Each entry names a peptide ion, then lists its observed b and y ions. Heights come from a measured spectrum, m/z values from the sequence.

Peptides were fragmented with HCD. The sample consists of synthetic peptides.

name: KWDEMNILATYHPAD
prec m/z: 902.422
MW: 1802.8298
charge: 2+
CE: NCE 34
#m/z;intensity [%];label
302.135;100;y(3)
439.194;25;y(4)
917.419;22;b(7)
887.426;14;y(8)
774.342;13;y(7)
430.208;12;b(3)
703.305;11;y(6)
804.334;11;b(6)
1030.503;11;b(8)
205.082;9;y(2)
315.182;9;b(2)
1101.540;9;b(9)
1365.651;7;b(11)
602.257;6;y(5)
1114.553;6;y(10)
1202.587;6;b(10)
459.213;5;b(7)(2+)
690.292;5;b(5)
751.858;5;b(12)(2+)
1000.510;5;y(9)
559.251;4;b(4)
1374.636;4;y(12)
134.045;3;y(1)
515.755;3;b(8)(2+)
1245.593;3;y(11)
1489.663;2;y(13)
1502.710;2;b(12)

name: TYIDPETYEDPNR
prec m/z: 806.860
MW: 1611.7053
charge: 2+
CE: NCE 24
#m/z;intensity [%];label
265.118;100;b(2)
1120.491;90;y(9)
560.749;58;y(9)(2+)
1235.517;46;y(10)
493.229;37;b(4)
386.215;28;y(3)
1348.602;24;y(11)
378.202;16;b(3)
618.262;15;y(10)(2+)
793.348;12;y(6)
894.395;11;y(7)
674.804;10;y(11)(2+)
501.242;9;y(4)
630.284;9;y(5)
1023.438;5;y(8)
719.325;3;b(6)
756.336;3;y(12)(2+)
820.372;3;b(7)
1227.505;3;b(10)
983.436;2;b(8)
1112.478;2;b(9)
590.282;1;b(5)

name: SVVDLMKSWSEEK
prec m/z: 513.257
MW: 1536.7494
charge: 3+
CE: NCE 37
#m/z;intensity [%];label
187.108;100;b(2)
765.341;93;y(6)
893.436;62;y(7)
492.230;38;y(4)
1024.477;37;y(8)
276.155;33;y(2)
147.113;31;y(1)
626.798;30;y(10)(2+)
676.332;25;y(11)(2+)
678.309;23;y(5)
569.284;20;y(9)(2+)
286.176;17;b(3)
447.222;15;y(7)(2+)
512.742;13;y(8)(2+)
405.198;8;y(3)
1137.561;8;y(9)
1252.588;7;y(10)
401.203;3;b(4)
514.287;2;b(5)

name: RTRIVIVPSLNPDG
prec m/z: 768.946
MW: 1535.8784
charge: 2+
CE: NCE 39
#m/z;intensity [%];label
288.119;100;y(3)
625.391;50;b(11)(2+)
511.827;42;b(9)(2+)
731.430;36;b(13)(2+)
419.785;30;b(7)(2+)
838.562;15;b(7)
468.311;13;b(8)(2+)
1249.774;13;b(11)
1135.731;12;b(10)
568.369;11;b(10)(2+)
673.917;11;b(12)(2+)
739.494;10;b(6)
402.162;8;y(4)
191.066;7;y(2)
414.257;6;b(3)
1022.647;6;b(9)
258.156;4;b(2)

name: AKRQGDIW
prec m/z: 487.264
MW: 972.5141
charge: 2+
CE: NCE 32
#m/z;intensity [%];label
656.347;100;b(6)
328.677;45;b(6)(2+)
205.097;33;y(1)
769.432;29;b(7)
385.219;14;b(7)(2+)
318.181;6;y(2)
774.389;6;y(6)
541.320;5;b(5)
356.240;4;b(3)
484.299;3;b(4)
451.746;2;y(7)(2+)
271.164;1;b(5)(2+)

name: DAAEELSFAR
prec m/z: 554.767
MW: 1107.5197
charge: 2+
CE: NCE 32
#m/z;intensity [%];label
187.071;100;b(2)
722.383;86;y(6)
480.257;63;y(4)
593.341;63;y(5)
851.426;62;y(7)
922.463;42;y(8)
258.108;38;b(3)
393.224;18;y(3)
175.119;16;y(1)
246.156;13;y(2)
387.151;12;b(4)
516.194;6;b(5)
297.174;2;y(5)(2+)
461.735;1;y(8)(2+)
629.278;1;b(6)

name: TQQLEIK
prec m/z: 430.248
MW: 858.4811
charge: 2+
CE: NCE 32
#m/z;intensity [%];label
260.197;100;y(2)
147.113;99;y(1)
230.114;67;b(2)
630.382;62;y(5)
502.324;44;y(4)
389.239;30;y(3)
358.172;19;b(3)
758.441;13;y(6)
471.256;7;b(4)
379.724;2;y(6)(2+)

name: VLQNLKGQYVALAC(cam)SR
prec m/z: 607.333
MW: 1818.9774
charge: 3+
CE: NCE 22
#m/z;intensity [%];label
677.340;100;y(6)
804.420;64;y(14)(2+)
606.303;58;y(5)
493.219;56;y(4)
572.330;34;b(10)(2+)
522.795;30;b(9)(2+)
740.390;26;y(13)(2+)
422.182;22;y(3)
1044.584;20;b(9)
213.160;18;b(2)
568.345;18;b(5)
664.390;14;b(12)(2+)
776.408;14;y(7)
303.655;10;y(5)(2+)
339.174;10;y(6)(2+)
881.520;10;b(8)
341.218;8;b(3)
388.708;8;y(7)(2+)
626.827;6;y(11)(2+)
683.369;6;y(12)(2+)
699.909;6;b(13)(2+)
860.962;6;y(15)(2+)
1143.652;6;b(10)
1214.689;6;b(11)
441.264;4;b(8)(2+)
470.239;4;y(8)(2+)
939.472;4;y(8)
262.151;2;y(2)
455.261;2;b(4)
696.440;2;b(6)

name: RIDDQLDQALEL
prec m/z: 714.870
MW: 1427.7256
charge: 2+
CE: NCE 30
#m/z;intensity [%];label
1055.512;100;b(9)
528.259;76;b(9)(2+)
1168.596;49;b(10)
492.741;42;b(8)(2+)
984.474;42;b(8)
856.416;36;b(7)
428.712;34;b(7)(2+)
741.389;33;b(6)
628.305;29;b(5)
261.145;15;y(2)
500.246;12;b(4)
371.198;11;b(6)(2+)
374.229;9;y(3)
1297.638;9;b(11)
132.102;8;y(1)
385.219;4;b(3)

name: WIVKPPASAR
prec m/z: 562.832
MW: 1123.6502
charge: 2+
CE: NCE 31
#m/z;intensity [%];label
598.331;100;y(6)
825.494;48;y(8)
300.171;42;b(2)
299.669;22;y(6)(2+)
726.426;22;y(7)
399.239;6;b(3)
501.278;6;y(5)
175.119;5;y(1)
363.716;5;y(7)(2+)
413.251;4;y(8)(2+)
469.793;4;y(9)(2+)
938.578;2;y(9)

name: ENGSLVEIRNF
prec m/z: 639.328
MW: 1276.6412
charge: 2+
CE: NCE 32
#m/z;intensity [%];label
678.357;100;y(5)
777.425;99;y(6)
549.314;59;y(4)
890.509;48;y(7)
1034.563;38;y(9)
436.230;27;y(3)
166.086;18;y(1)
977.541;18;y(8)
244.093;11;b(2)
301.114;7;b(3)
280.129;3;y(2)
388.146;3;b(4)